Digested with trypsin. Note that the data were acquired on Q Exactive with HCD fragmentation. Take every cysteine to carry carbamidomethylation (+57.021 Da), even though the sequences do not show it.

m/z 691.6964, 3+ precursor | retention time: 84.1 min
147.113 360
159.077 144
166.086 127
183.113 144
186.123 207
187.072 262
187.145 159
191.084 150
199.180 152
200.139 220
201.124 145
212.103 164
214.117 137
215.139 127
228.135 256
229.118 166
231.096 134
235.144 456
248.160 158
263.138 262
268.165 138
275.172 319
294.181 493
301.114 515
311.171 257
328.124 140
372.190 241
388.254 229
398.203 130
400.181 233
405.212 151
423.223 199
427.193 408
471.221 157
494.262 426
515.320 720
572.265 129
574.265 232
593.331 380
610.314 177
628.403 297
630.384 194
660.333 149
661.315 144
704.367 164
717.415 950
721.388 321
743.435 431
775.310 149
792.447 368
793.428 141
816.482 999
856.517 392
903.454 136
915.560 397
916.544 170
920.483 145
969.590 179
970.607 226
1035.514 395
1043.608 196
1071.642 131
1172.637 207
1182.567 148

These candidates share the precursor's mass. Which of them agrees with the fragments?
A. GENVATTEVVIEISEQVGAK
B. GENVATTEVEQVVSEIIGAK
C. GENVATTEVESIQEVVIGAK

Choose B, GENVATTEVEQVVSEIIGAK. Totals of matched b and y ions: 8 for A, 14 for B and 10 for C.

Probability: 0.99
Fragment annotation: 816.482 is y8 | 717.415 is y7 | 301.114 is b3 | 915.560 is y9 | 147.113 is y1 | 275.172 is y3 | 187.072 is b2 | 372.190 is a4 | 400.181 is b4 | 388.254 is y4 | 200.139 is y2-H2O | 1172.637 is y11 | 1043.608 is y10 | 630.384 is y6 | 471.221 is b5 | 201.124 is y2-NH3 | 159.077 is a2 | 793.428 is y15-NH3++ | 572.265 is b6